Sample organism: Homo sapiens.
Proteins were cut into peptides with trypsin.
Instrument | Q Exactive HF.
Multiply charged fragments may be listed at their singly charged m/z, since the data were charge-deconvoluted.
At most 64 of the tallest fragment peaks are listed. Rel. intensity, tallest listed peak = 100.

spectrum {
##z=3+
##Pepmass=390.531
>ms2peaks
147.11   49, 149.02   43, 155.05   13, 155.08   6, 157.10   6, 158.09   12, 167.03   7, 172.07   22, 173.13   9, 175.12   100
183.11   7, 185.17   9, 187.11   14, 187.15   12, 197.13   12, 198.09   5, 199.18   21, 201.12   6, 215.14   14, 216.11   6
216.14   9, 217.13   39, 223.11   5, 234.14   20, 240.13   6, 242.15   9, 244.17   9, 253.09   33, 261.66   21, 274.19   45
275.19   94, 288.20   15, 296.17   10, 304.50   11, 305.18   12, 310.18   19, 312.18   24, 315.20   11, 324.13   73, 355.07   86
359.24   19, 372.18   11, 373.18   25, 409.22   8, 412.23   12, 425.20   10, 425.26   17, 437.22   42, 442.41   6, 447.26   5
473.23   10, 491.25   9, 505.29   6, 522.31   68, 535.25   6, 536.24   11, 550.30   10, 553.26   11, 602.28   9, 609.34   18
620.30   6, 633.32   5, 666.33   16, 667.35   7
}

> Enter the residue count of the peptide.
Number of residues: 10.

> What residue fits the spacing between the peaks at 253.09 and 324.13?
Gap: 71.04 | Match: alanine (A) | Residue mass: 71.04

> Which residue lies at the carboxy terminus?
Lysine, i.e. K.

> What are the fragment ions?
147.11 y1 +K
234.14 y2 +S
491.25 y4 +EQ
253.09 b2 +DH
324.13 b3 +A
437.22 b4 +L
550.30 b5 +L
216.14 y2-H2O
473.23 y4-H2O
602.28 y5-H2O
409.22 a4

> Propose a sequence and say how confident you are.
DHALLEEQSK - 99%

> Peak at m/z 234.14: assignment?
Ion y2 is the peak at m/z 234.14: the last 2 residues (SK), charge 1+.

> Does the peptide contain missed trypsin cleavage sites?
No, none.